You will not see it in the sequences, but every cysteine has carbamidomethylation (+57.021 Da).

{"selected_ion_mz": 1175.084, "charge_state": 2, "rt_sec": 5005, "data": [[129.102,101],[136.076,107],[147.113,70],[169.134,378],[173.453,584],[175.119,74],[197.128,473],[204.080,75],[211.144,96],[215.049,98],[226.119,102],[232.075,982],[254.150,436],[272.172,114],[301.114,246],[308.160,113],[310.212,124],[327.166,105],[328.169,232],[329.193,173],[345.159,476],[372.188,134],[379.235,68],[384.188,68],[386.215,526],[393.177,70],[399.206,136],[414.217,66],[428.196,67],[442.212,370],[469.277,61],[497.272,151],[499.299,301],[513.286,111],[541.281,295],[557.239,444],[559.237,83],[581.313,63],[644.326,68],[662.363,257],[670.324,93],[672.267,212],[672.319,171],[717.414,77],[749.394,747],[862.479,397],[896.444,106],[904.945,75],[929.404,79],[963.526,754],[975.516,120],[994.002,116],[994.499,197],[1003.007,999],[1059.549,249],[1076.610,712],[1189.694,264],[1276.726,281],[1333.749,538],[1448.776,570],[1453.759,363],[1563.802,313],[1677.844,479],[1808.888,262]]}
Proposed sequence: ACLPVMNDN[+0.9840]GSILTLSYLGGPR - 0.99
Modifications: deamidation on N9
Elemental formula: C101H165N27O33S2
Share of listed intensity explained: 78%
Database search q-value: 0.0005
Source protein: Enoyl-[acyl-carrier-protein] reductase [NADH] (fabI, A0AA86AJH2)
Species: Sulfurospirillum multivorans
Residues whose order the peaks leave open: A1-C2
Matched peaks: 175.119 = y1+, 272.172 = y2+, 329.193 = y3+, 386.215 = y4+, 499.299 = y5+, 662.363 = y6+, 749.394 = y7+, 862.479 = y8+, 963.526 = y9+, 1076.610 = y10+, 1189.694 = y11+, 1276.726 = y12+, 1333.749 = y13+, 1448.776 = y14+, 1563.802 = y15+, 1677.844 = y16+, 1808.888 = y17+, 904.945 = y17++, 1003.007 = y19++, 1059.549 = y20++, 232.075 = b2+, 345.159 = b3+, 442.212 = b4+, 541.281 = b5+, 672.319 = b6+, 994.002 = y19-H2O++, 994.499 = y19-NH3++, 204.080 = a2+, 414.217 = a4+, 513.286 = a5+, 644.326 = a6+, 169.134 = int(PV-CO), 197.128 = int(PV), 211.144 = int(LP), 310.212 = int(LPV), 328.169 = int(PVM), 557.239 = int(PVMND), 672.267 = int(PVMNDN[+0.9840]), 136.076 = Imm-Y

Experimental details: The study covers Sulfurospirillum multivorans and Sulfurospirillum cavolei NBRC 109482. The sample: material: cells; extract: crude extract, short SDS gel cleanup. Protease used: trypsin. Fragmentation: HCD; instrument: Orbitrap Fusion.